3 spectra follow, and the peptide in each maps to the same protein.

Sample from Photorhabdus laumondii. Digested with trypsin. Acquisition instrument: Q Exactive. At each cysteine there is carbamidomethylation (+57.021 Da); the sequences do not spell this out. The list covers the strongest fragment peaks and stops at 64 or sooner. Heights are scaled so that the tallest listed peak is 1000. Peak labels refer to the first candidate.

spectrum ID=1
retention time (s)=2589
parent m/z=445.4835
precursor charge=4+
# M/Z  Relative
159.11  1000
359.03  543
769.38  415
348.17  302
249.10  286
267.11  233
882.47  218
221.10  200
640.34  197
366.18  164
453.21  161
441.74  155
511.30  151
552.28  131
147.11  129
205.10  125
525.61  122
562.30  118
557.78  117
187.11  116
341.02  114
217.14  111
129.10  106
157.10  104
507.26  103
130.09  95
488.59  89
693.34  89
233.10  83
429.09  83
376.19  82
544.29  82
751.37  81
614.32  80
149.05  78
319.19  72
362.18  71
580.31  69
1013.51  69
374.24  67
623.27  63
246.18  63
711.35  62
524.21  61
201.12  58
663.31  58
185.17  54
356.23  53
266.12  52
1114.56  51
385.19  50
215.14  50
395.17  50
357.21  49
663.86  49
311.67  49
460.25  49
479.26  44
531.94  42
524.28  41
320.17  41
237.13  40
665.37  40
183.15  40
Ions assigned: y1 147.11, y2 246.18, y3 374.24, y4 511.30, y5 640.34, y6 769.38, y6^2 385.19, y7 882.47, y7^2 441.74, y8 1013.51, y8^2 507.26, y9 1114.56, y9^2 557.78, y10^2 614.32, y11^2 663.86, y12^3 488.59, b2 187.11, b4 453.21, b5 552.28, b6 665.37, y1-H2O 129.10, y1-NH3 130.09, y3-H2O 356.23, y3-NH3 357.21, y5-H2O^2 311.67, y6-H2O 751.37, y6-H2O^2 376.19, a2 159.11, a5 524.28, internal-TM-CO 205.10, internal-LT 215.14, internal-TM 233.10, internal-HV 237.13, internal-EH-H2O 249.10, internal-HQ 266.12, internal-EH 267.11, internal-VEH-H2O 348.17, internal-VEH 366.18, internal-EHQ 395.17, internal-EHVL 479.26, internal-EEHQ 524.21
Leading candidate: SVEHVLTMIEEHQVK
Match probability: 99%
Alternatives: n/a

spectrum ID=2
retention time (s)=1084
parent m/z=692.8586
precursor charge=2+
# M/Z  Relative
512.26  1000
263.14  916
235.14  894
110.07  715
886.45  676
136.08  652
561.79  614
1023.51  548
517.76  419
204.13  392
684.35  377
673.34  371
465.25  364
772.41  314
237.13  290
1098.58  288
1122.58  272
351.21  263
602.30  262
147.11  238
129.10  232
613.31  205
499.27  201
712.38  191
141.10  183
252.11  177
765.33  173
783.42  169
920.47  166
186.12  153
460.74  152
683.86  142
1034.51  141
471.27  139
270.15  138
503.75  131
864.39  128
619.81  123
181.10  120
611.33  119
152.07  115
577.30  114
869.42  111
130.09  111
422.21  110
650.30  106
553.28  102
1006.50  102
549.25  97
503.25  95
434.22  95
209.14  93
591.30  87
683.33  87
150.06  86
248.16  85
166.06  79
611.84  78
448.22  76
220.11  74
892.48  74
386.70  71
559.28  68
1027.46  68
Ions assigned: y1 147.11, y2 204.13, y4 465.25, y5 602.30, y6 673.34, y7 772.41, y8 886.45, y9 1023.51, y9^2 512.26, y10 1122.58, y10^2 561.79, y11^2 611.33, b2 263.14, b4 499.27, b5 613.31, b6 712.38, b7 783.42, b8 920.47, b8^2 460.74, b9 1034.51, b9^2 517.76, b10^2 591.30, b11^2 619.81, y1-H2O 129.10, y1-NH3 130.09, y2-H2O 186.12, y4-NH3 448.22, y8-NH3 869.42, y10-NH3^2 553.28, a2 235.14, a4 471.27, a8 892.48, precursor-H2O^2 683.86, precursor-NH3^2 684.35, internal-VH-CO 209.14, internal-VH 237.13, internal-HN 252.11, internal-HNVA 422.21, imm H 110.07, imm Y 136.08, y11^2 isotope 611.84
Leading candidate: YVVHNVAHNFGK
Match probability: 99%
Alternatives: n/a

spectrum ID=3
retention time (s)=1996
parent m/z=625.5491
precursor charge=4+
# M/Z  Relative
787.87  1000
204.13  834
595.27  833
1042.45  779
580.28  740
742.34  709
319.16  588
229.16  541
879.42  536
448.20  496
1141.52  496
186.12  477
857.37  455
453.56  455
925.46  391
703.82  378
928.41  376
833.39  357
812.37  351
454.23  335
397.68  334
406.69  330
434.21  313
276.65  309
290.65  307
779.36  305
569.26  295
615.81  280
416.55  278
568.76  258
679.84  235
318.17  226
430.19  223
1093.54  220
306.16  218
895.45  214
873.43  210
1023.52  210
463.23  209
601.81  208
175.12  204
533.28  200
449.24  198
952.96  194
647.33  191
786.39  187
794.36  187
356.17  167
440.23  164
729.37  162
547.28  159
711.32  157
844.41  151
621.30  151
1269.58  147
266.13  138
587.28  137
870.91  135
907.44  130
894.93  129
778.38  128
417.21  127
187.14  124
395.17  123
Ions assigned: y2 204.13, y3 319.16, y4 448.20, y5 595.27, y6 742.34, y7 857.37, y8 928.41, y9 1042.45, y10 1141.52, y11 1269.58, y12^2 703.82, y14^2 787.87, y15^2 844.41, y16^2 894.93, b2 186.12, b5 580.28, b5^2 290.65, b6 711.32, b6^2 356.17, b7 812.37, b7^2 406.69, b8 925.46, b8^2 463.23, b10 1093.54, b10^2 547.28, b11^2 615.81, b12^2 679.84, b12^3 453.56, b13^2 729.37, b14^2 786.39, b16^2 879.42, b17^2 952.96, y4-H2O 430.19, y14-NH3^2 779.36, b7-H2O 794.36, b7-H2O^2 397.68, b8-H2O 907.44, b8-H2O^2 454.23, b16-NH3^2 870.91, precursor-NH3^4 621.30, internal-QH 266.13, internal-PAH 306.16, internal-EQH 395.17, internal-PAHQ 434.21, internal-PAHQV 533.28, internal-PAHQVN 647.33, y16^2 isotope 895.45
Leading candidate: GKEQHMTIPAHQVNADFFEDGK
Match probability: 99%
Alternatives: n/a

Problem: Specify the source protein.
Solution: Glutamine synthetase (GPY51_07720, A0A6L9JLZ0).

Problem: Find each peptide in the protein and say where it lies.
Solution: SVEHVLTMIEEHQVK (2-16), GKEQHMTIPAHQVNADFFEDGK (27-48), YVVHNVAHNFGK (241-252).

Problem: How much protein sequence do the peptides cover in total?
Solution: Out of 469 residues, 49; that is 10%.